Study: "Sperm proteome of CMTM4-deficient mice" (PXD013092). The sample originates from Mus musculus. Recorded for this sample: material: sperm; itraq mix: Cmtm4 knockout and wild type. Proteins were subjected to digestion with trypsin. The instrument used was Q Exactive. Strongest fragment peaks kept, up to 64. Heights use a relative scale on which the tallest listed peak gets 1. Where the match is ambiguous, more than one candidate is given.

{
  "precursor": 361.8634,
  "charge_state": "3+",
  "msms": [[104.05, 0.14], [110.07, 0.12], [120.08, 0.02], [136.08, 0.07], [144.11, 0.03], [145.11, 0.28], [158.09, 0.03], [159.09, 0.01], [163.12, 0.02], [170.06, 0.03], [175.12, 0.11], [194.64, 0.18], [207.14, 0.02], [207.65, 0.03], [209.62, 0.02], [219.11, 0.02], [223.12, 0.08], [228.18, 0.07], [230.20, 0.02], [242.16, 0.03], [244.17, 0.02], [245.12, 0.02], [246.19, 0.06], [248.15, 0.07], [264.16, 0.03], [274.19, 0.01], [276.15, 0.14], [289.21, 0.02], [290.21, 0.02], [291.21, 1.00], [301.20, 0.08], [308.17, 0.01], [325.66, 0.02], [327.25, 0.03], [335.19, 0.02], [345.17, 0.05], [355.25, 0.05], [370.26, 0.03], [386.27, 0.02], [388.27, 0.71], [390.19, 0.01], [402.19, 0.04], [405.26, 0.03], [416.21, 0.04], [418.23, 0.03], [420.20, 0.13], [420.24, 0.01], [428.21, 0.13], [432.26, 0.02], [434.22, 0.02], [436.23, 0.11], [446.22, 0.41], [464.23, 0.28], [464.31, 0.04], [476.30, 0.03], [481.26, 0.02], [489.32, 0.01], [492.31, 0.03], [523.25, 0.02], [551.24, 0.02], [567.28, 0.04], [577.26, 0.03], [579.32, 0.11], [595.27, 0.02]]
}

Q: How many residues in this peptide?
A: The peptide has 7 residues.

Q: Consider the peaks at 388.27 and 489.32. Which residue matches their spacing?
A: The residue matching the gap of 101.05 is threonine (T), residue mass 101.05.

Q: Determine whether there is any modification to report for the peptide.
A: Yes. On the peptide: an iTRAQ 4-plex tag on the N-terminus and an iTRAQ 4-plex tag on K7.

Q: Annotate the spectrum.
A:
| m/z | ion |
|---|---|
| 104.05 | M immonium |
| 145.11 | whole tag |
| 194.64 | y2++ |
| 248.15 | a1+ |
| 274.19 | y1-NH3+ |
| 276.15 | b1+ |
| 291.21 | y1+ |
| 335.19 | a2+ |
| 345.17 | b2-H2O+ |
| 370.26 | y2-H2O+ |
| 388.27 | y2+ |
| 436.23 | a3+ |
| 446.22 | b3-H2O+ |
| 464.23 | b3+ |
| 489.32 | y3+ |
| 567.28 | a4+ |
| 577.26 | b4-H2O+ |
| 595.27 | b4+ |

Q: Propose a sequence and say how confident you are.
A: [iTRAQ4plex]-MSTMTPK[iTRAQ4plex] (0.90)

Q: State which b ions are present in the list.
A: b1, b3 and b4.

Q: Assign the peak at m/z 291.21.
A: m/z 291.21 is due to y1+, that is, the last residue (K), charge 1+.

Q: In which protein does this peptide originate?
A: Transmembrane emp24 domain-containing protein 2 (Tmed2, Q9R0Q3), residues 98 to 104.